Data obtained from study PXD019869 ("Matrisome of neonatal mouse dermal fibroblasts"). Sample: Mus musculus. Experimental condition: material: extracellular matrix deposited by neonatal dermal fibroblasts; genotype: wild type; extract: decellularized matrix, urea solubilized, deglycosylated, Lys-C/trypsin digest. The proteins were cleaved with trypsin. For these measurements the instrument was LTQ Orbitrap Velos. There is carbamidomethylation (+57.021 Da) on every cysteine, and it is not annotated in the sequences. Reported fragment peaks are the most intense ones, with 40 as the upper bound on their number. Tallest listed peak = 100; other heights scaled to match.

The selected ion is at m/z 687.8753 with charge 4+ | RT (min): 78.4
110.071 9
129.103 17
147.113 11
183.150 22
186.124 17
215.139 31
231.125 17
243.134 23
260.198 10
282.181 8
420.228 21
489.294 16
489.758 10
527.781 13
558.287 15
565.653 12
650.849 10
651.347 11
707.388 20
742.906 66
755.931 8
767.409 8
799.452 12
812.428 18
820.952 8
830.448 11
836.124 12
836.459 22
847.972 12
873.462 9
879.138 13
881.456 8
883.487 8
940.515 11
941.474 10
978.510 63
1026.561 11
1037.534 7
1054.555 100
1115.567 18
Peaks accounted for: H immonium 110.071; y1-H2O 129.103; y1 147.113; int GK 186.124; a2 215.139; b2 243.134; y2 260.198; int PIA 282.181; y3 420.228; y8(2+) 489.758; b9(2+) 527.781; y9(2+) 558.287; y15(3+) 565.653; y11(2+) 650.849; y11(2+) iso1 651.347; y12(2+) 707.388; y13(2+) 742.906; y6 767.409; y14(2+) 799.452; y22(3+) 836.124; y22(3+) iso1 836.459; y15(2+) 847.972; y23(3+) 879.138; y7 881.456; b7 883.487; b8 940.515; y8 978.510; a9 1026.561; b9-NH3 1037.534; b9 1054.555; y9 1115.567
Best hit: IEEIRLEGNPIALGKHPNSFICLK (prob. 99%)
PTMs: only the fixed ones
Formula: C123H202N34O35S
Theoretical neutral mass: 2747.4793 Da
Share of listed intensity explained: 84%
Backbone bonds with an ion: 16 of 23
Protein match: Mimecan (Ogn, Q62000)
Position in protein: 267-290
Precursor neutral mass: 2747.472 Da